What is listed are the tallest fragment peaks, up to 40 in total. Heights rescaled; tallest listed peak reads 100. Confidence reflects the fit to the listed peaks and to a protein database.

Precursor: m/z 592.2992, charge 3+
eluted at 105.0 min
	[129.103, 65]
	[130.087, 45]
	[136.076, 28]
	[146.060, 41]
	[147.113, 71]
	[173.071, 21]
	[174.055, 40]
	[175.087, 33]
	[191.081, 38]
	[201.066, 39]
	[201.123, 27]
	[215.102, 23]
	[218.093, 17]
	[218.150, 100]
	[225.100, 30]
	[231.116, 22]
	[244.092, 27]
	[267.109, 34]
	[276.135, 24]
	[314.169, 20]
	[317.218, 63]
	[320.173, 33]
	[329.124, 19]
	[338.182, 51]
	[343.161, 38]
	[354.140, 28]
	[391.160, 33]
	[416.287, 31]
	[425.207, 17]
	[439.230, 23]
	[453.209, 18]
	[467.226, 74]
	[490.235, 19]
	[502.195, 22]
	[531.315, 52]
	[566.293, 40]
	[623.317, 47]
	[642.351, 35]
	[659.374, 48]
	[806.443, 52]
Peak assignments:
147.113 → y1
218.150 → y2
317.218 → y3
416.287 → y4
531.315 → y5
659.374 → y6
806.443 → y7
201.123 → b2
338.182 → b3
467.226 → b4
566.293 → b5
623.317 → b6
129.103 → y1-H2O
130.087 → y1-NH3
642.351 → y6-NH3
320.173 → b3-H2O
439.230 → a4
215.102 → internal DV
225.100 → internal SH
244.092 → internal QD
267.109 → internal HE
276.135 → internal QF
314.169 → internal DVV
343.161 → internal QDV
354.140 → internal SHE
391.160 → internal FQD
453.209 → internal SHEV
Shortlist:
* LSHEVGW(diox)QFQDVVAK (confidence 90%)
Mods: dioxidation on W7
Chemical formula: C80H119N21O25
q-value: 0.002
Species: Caenorhabditis elegans

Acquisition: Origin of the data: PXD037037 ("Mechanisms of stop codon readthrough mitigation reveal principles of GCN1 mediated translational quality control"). Species listed for the study: Caenorhabditis elegans and Homo sapiens. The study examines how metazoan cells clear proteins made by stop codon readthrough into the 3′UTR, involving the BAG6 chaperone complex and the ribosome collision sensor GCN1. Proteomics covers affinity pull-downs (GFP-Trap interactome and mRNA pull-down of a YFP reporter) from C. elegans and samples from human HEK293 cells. Digestion of the proteins employed trypsin. Instrument = Q Exactive HF; fragmentation = HCD.